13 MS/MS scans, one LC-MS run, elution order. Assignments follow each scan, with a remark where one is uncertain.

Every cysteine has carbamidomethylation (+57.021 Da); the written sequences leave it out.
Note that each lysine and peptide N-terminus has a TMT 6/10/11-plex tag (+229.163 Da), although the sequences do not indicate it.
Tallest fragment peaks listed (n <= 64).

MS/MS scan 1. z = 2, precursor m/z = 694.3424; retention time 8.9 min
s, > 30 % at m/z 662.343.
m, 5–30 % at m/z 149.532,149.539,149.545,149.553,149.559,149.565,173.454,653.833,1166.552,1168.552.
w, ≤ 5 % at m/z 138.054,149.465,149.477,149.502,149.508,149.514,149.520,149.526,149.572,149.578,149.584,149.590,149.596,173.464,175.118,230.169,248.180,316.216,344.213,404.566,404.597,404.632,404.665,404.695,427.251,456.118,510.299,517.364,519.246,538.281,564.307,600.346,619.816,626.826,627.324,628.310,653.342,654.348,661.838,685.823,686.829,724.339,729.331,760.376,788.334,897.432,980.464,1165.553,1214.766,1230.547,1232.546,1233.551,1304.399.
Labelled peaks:
175.118: y1+
600.346: y6+
760.376: y7+
897.432: y8+
344.213: b1+
628.310: b3+
788.334: b4+
427.251: b2-CH4SO+
564.307: b3-CH4SO+
724.339: b4-CH4SO+
316.216: a1+
662.343: precursor-CH4SO++
685.823: precursor-NH3++
230.169: intact tag
Likeliest peptide: NM(ox)HCPASGIR
Probability correct: 90%
Lower-ranked matches: nothing close
Formula: C53[13C]4H95N18[15N]O17S2
Bonds covered: 5 of 9
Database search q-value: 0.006
Observed mass: 1386.670 Da
Order not fixed by the main ion series: P5-I9

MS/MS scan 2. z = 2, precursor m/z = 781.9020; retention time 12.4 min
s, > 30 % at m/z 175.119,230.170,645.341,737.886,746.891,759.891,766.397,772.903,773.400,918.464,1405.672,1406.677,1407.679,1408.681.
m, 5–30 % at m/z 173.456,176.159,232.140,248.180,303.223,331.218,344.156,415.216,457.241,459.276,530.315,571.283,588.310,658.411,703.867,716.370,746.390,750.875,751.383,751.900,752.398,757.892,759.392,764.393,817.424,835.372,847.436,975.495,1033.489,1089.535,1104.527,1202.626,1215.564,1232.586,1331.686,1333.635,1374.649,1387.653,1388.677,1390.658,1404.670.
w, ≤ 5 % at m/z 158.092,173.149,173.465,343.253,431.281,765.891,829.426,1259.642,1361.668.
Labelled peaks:
175.119: y1+
588.310: y5+
716.370: y6+
817.424: y7+
918.464: y8+
1033.489: y9+
1104.527: y10+
1232.586: y11+
331.218: b1+
459.276: b2+
530.315: b3+
645.341: b4+
746.390: b5+
847.436: b6+
975.495: b7+
1089.535: b8+
1202.626: b9+
1259.642: b10+
1388.677: b11+
158.092: y1-NH3+
344.156: y3-NH3+
457.241: y4-NH3+
571.283: y5-NH3+
1215.564: y11-NH3+
829.426: b6-H2O+
303.223: a1+
431.281: a2+
772.903: precursor-H2O++
230.170: intact tag
Likeliest peptide: TQADTTQNLGER
Probability correct: 99%
Lower-ranked matches: nothing close
Formula: C60[13C]4H108N19[15N]O25
Bonds covered: 11 of 11
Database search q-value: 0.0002
Observed mass: 1561.789 Da
Order not fixed by the main ion series: none

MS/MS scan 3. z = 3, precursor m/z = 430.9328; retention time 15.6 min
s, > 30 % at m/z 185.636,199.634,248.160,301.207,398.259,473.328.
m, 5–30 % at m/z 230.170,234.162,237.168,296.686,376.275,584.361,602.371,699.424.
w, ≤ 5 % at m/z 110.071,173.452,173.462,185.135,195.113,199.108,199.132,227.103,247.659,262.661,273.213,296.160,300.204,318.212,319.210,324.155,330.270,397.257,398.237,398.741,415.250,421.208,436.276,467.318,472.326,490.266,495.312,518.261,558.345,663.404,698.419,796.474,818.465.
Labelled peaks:
376.275: y1+
473.328: y2+
237.168: y2++
602.371: y3+
699.424: y4+
796.474: y5+
398.741: y5++
301.207: b1+
398.259: b2+
495.312: b3+
818.465: b6+
584.361: y3-H2O+
273.213: a1+
467.318: a3+
195.113: internal-PP
199.108: internal-PE-CO
227.103: internal-PE
324.155: internal-PPE
421.208: internal-PPPE
518.261: internal-PPPPE
230.170: intact tag
Likeliest peptide: APPPPEPK
Probability correct: 99%
Lower-ranked matches: nothing close
Formula: C55[13C]8H101N11[15N]2O15
Bonds covered: 7 of 7
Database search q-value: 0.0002
Observed mass: 1289.777 Da
Order not fixed by the main ion series: none

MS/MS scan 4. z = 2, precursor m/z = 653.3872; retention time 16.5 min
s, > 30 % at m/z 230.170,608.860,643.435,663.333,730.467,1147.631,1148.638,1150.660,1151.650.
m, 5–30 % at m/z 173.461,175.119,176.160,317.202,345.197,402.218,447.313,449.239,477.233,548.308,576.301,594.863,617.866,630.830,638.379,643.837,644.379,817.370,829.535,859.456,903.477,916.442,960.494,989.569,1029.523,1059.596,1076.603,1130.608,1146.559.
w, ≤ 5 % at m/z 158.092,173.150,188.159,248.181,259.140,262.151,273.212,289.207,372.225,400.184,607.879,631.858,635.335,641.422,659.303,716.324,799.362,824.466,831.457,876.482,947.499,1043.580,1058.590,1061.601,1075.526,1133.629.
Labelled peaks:
447.313: y2+
643.435: y4+
730.467: y5+
829.535: y6+
989.569: y7+
317.202: b1+
477.233: b2+
576.301: b3+
663.333: b4+
859.456: b6+
608.860: b7++
289.207: a1+
449.239: a2+
548.308: a3+
635.335: a4+
831.457: a6+
644.379: precursor-H2O++
641.422: internal-SPVK
230.170: intact tag
Likeliest peptide: SCVSPVKA
Probability correct: 99%
Lower-ranked matches: nothing close
Formula: C51[13C]8H102N12[15N]2O16S
Bonds covered: 6 of 7
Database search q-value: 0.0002
Observed mass: 1304.760 Da
Order not fixed by the main ion series: P5-V6

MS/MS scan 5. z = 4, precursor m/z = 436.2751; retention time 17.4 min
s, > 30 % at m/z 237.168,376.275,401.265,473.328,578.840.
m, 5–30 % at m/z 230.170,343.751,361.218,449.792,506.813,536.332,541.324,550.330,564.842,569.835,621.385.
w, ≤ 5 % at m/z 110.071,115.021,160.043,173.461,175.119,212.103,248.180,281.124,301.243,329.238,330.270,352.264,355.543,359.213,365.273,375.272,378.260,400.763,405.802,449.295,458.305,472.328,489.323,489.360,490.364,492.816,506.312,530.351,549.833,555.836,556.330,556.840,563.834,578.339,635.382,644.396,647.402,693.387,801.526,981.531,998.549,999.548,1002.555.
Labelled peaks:
376.275: y1+
473.328: y2+
237.168: y2++
329.238: b1+
343.751: b2++
801.526: b3+
401.265: b3++
449.792: b4++
506.813: b5++
550.330: b6++
578.840: b7++
635.382: b8++
541.324: b6-H2O++
569.835: b7-H2O++
301.243: a1+
212.103: internal-PN
230.170: intact tag
Likeliest peptide: VKDPNSGLPK
Probability correct: 99%
Lower-ranked matches: nothing close
Formula: C70[13C]12H139N16[15N]3O21
Bonds covered: 9 of 9
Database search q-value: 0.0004
Observed mass: 1741.071 Da
Order not fixed by the main ion series: none

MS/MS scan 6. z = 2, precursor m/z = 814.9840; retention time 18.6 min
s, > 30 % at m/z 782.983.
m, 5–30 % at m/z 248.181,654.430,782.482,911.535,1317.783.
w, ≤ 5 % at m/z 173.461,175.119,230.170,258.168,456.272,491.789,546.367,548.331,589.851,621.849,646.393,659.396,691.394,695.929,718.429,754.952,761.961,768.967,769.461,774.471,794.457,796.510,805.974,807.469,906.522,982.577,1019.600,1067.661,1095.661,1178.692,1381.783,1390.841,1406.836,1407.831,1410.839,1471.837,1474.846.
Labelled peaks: none
Likeliest peptide: unassigned
Observed mass: 1627.953 Da

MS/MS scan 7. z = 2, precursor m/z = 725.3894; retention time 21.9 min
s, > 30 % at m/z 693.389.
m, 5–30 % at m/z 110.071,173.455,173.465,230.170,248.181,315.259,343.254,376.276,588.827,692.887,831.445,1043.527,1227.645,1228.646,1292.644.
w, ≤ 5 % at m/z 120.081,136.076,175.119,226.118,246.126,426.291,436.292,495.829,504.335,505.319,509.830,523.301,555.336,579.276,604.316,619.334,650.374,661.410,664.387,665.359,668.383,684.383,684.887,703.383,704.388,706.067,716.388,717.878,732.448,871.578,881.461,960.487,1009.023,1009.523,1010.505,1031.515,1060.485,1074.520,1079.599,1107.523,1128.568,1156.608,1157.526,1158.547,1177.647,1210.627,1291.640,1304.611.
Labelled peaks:
376.276: y1+
505.319: y2+
668.383: y3+
831.445: y4+
960.487: y5+
1107.523: y6+
343.254: b1+
619.334: b3+
650.374: y3-H2O+
1043.527: y6-CH4SO+
426.291: b2-CH4SO+
555.336: b3-CH4SO+
881.461: b5-CH4SO+
1010.505: b6-CH4SO+
315.259: a1+
693.389: precursor-CH4SO++
716.388: precursor-H2O++
136.076: immonium Y
230.170: intact tag
Likeliest peptide: IM(ox)EYYEK
Probability correct: 90%
Lower-ranked matches: nothing close
Formula: C61[13C]8H106N10[15N]2O19S
Bonds covered: 6 of 6
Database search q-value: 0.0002
Observed mass: 1448.764 Da
Order not fixed by the main ion series: none

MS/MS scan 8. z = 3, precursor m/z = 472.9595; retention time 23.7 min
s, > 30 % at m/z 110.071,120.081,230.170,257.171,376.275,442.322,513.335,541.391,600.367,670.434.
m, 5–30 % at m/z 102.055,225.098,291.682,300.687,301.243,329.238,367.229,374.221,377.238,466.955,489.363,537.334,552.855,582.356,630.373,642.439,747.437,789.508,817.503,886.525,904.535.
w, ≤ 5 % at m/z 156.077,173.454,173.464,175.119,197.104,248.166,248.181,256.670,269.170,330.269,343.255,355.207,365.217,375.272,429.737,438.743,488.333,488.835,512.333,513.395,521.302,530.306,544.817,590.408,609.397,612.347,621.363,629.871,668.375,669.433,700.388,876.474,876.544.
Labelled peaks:
376.275: y1+
513.335: y2+
257.171: y2++
600.367: y3+
300.687: y3++
747.437: y4+
374.221: y4++
876.474: y5+
438.743: y5++
544.817: y7++
329.238: b1+
442.322: b2+
541.391: b3+
670.434: b4+
817.503: b5+
904.535: b6+
521.302: b7++
582.356: y3-H2O+
291.682: y3-H2O++
365.217: y4-H2O++
429.737: y5-H2O++
886.525: b6-H2O+
301.243: a1+
513.395: a3+
642.439: a4+
789.508: a5+
876.544: a6+
466.955: precursor-H2O+++
197.104: internal-SH-CO
225.098: internal-SH
102.055: immonium E
110.071: immonium H
120.081: immonium F
230.170: intact tag
Likeliest peptide: VLVEFSHK
Probability correct: 99%
Lower-ranked matches: nothing close
Formula: C61[13C]8H111N13[15N]2O16
Bonds covered: 7 of 7
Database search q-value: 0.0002
Observed mass: 1415.857 Da
Order not fixed by the main ion series: none

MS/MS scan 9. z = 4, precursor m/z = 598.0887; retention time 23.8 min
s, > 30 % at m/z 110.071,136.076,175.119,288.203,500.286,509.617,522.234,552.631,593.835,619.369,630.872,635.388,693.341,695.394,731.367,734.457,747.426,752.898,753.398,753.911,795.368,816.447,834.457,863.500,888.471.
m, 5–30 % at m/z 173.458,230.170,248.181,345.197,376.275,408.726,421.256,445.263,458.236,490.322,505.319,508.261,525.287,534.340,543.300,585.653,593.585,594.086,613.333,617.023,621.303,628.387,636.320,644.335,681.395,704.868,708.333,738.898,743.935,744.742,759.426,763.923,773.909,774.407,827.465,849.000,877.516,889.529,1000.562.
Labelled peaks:
175.119: y1+
421.256: y3+
534.340: y4+
635.388: y5+
734.457: y6+
863.500: y7+
1000.562: y8+
743.935: y10++
849.000: y12++
877.516: y13++
345.197: b1+
508.261: b2+
636.320: b3+
693.341: b4+
630.872: b7++
695.394: b8++
763.923: b9++
509.617: b9+++
552.631: b10+++
585.653: b11+++
593.585: precursor-H2O++++
593.835: precursor-NH3++++
110.071: immonium H
136.076: immonium Y
230.170: intact tag
594.086: precursor-NH3++++ M+1
Likeliest peptide: DYQGPLKEHEVTIFVR
Probability correct: 99%
Lower-ranked matches: nothing close
Formula: C104[13C]8H175N25[15N]2O30
Bonds covered: 13 of 15
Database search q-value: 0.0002
Observed mass: 2388.326 Da
Order not fixed by the main ion series: P5-L6, F14-V15

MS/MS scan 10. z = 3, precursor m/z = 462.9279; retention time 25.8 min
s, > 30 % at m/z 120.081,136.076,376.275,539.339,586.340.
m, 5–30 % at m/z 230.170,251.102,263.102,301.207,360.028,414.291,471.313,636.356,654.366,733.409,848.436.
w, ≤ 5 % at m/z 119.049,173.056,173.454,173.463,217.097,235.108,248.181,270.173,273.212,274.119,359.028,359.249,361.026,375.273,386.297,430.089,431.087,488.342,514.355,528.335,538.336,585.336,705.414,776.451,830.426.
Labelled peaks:
376.275: y1+
539.339: y2+
270.173: y2++
654.366: y3+
301.207: b1+
414.291: b2+
471.313: b3+
586.340: b4+
733.409: b5+
848.436: b6+
359.249: y1-NH3+
636.356: y3-H2O+
830.426: b6-H2O+
273.212: a1+
386.297: a2+
705.414: a5+
173.056: internal-GD
235.108: internal-DF-CO
263.102: internal-DF
120.081: immonium F
136.076: immonium Y
230.170: intact tag
Likeliest peptide: ALGDFDYK
Probability correct: 99%
Lower-ranked matches: nothing close
Formula: C59[13C]8H101N11[15N]2O18
Bonds covered: 7 of 7
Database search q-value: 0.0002
Observed mass: 1385.762 Da
Order not fixed by the main ion series: none

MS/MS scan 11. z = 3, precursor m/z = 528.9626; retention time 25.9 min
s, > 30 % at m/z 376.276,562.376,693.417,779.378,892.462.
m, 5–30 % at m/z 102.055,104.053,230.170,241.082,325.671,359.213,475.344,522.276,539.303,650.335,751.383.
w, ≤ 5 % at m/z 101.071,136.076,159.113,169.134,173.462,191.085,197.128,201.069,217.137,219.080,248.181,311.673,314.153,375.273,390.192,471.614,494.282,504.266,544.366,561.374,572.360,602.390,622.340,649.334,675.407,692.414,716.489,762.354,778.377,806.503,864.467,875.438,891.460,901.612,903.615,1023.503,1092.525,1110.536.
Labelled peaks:
376.276: y1+
475.344: y2+
562.376: y3+
693.417: y4+
806.503: y5+
359.213: b1+
522.276: b2+
650.335: b3+
779.378: b4+
892.462: b5+
1023.503: b6+
1110.536: b7+
544.366: y3-H2O+
675.407: y4-H2O+
504.266: b2-H2O+
762.354: b4-NH3+
875.438: b5-NH3+
1092.525: b7-H2O+
494.282: a2+
622.340: a3+
751.383: a4+
864.467: a5+
191.085: internal-MS-CO
201.069: internal-MS-H2O
219.080: internal-MS
101.071: immonium Q
102.055: immonium E
104.053: immonium M
136.076: immonium Y
230.170: intact tag
Likeliest peptide: EYQELMSVK
Probability correct: 99%
Lower-ranked matches: nothing close
Formula: C65[13C]8H119N13[15N]2O21S
Bonds covered: 8 of 8
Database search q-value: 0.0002
Observed mass: 1583.866 Da
Order not fixed by the main ion series: none

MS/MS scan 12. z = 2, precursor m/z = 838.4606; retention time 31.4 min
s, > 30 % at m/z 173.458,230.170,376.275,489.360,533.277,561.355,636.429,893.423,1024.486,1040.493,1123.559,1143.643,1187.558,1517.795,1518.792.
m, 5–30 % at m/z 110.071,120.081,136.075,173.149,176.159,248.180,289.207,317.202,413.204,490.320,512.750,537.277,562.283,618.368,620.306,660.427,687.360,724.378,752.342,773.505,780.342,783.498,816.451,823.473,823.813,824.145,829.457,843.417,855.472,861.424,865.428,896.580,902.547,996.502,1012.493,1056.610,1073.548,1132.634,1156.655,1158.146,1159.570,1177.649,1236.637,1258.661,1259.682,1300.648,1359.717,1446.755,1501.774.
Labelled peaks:
376.275: y1+
489.360: y2+
636.429: y3+
783.498: y4+
896.580: y5+
1056.610: y6+
1143.643: y7+
1258.661: y8+
1359.717: y9+
317.202: b1+
533.277: b3+
620.306: b4+
780.342: b5+
893.423: b6+
1040.493: b7+
1187.558: b8+
1300.648: b9+
289.207: a1+
752.342: a5+
865.428: a6+
1012.493: a7+
1159.570: a8+
829.457: precursor-H2O++
120.081: immonium F
230.170: intact tag
Likeliest peptide: STDSCLFFIK
Probability correct: 99%
Lower-ranked matches: nothing close
Formula: C71[13C]8H124N14[15N]2O21S
Bonds covered: 9 of 9
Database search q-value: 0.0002
Observed mass: 1674.907 Da
Order not fixed by the main ion series: none

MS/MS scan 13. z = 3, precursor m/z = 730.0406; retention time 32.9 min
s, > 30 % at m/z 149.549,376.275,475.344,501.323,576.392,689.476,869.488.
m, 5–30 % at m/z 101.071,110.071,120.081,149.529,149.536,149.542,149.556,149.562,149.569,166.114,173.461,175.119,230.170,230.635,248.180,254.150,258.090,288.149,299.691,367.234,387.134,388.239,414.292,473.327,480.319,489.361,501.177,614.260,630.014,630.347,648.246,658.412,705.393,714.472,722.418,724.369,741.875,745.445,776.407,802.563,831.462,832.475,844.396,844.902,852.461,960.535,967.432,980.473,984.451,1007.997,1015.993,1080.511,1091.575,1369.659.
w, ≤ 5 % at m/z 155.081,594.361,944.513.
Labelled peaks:
175.119: y1+
166.114: y2++
230.635: y3++
288.149: y4++
984.451: y7+
844.396: y13++
388.239: b2+
501.323: b3+
745.445: b5+
832.475: b6+
960.535: b7+
1091.575: b8+
967.432: y7-NH3+
1080.511: y8-NH3+
473.327: a3+
724.369: precursor-NH3+++
101.071: immonium Q
120.081: immonium F
230.170: intact tag
844.902: y13++ M+1
Likeliest peptide: TGIPFSQMIFFDDERR
Probability correct: 99%
Lower-ranked matches: nothing close
Formula: C96[13C]4H151N24[15N]O28S
Bonds covered: 11 of 15
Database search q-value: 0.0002
Observed mass: 2187.100 Da
Order not fixed by the main ion series: T1-G2, P4-F5, F10-D12

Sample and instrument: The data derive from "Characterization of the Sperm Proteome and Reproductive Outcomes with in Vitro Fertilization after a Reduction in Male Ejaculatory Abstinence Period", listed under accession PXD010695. The specimen is from Homo sapiens. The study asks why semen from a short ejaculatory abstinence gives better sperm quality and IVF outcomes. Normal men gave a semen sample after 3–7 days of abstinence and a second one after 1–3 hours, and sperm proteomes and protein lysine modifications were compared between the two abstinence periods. Sample details: material: sperm from semen; clinical group: normal. Protein digestion was performed with trypsin. Acquired on Orbitrap Fusion with HCD.